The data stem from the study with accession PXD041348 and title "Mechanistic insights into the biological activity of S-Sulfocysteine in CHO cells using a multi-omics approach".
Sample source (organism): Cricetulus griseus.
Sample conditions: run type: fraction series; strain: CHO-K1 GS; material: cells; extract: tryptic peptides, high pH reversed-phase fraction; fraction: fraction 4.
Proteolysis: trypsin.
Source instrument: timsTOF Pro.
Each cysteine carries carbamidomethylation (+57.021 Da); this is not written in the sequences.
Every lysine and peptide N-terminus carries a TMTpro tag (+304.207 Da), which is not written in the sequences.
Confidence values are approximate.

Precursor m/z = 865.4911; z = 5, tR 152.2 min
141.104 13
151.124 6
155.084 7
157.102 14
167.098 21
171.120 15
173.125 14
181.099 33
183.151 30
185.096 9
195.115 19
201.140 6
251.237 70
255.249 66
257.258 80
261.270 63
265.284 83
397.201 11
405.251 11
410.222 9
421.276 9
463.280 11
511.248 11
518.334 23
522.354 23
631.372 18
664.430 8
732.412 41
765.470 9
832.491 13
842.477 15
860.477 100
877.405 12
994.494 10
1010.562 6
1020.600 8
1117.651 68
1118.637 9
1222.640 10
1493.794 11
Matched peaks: 522.354 is y(2), 664.430 is y(4), 765.470 is y(5), 1020.600 is y(8), 1117.651 is y(9), 463.280 is b(2), 631.372 is b(4), 732.412 is b(5), 860.477 is b(6), 842.477 is b(6)-H2O, 405.251 is int. PPPL, 511.248 is int. PPSATG, 518.334 is int. PPPLL
Candidate: ASPATQPPPLLPPSATGPDATVVGSAPTPLLPPSATAAAK
Estimated probability: 0.60